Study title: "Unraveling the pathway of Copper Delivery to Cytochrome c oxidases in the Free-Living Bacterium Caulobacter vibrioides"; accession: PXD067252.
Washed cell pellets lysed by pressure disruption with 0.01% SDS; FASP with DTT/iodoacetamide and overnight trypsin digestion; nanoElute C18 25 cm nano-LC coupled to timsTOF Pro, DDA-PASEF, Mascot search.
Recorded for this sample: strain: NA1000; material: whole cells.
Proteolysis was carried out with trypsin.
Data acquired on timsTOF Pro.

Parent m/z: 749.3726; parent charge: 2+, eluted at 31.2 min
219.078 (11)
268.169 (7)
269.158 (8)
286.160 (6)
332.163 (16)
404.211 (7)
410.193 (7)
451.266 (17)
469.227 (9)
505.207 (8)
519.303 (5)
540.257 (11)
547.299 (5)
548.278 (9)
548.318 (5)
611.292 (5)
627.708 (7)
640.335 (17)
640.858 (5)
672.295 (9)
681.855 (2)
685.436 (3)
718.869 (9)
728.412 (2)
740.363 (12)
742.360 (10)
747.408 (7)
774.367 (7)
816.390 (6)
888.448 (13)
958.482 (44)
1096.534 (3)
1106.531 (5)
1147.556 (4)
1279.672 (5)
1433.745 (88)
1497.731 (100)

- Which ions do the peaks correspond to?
  451.27 [y3 +YIR], 958.48 [y7], 548.28 [y8^2+ +H], 1279.67 [y10 +LA], 640.34 [y10^2+], 219.08 [b2 +AM(+15.99)], 332.16 [b3 +L], 540.26 [b5 +AH], 611.29 [b6 +A], 547.30 [b6-CH4SO], 740.36 [parent-H2O^2+], 1497.73 [parent]

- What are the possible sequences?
  1. AM(+15.99)LAHAC(+57.02)YIYIR | confident, 99%

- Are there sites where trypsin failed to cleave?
  No.

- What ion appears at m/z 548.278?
  m/z 548.278 is y8^2+: the last 8 residues (HACYIYIR), charge 2+.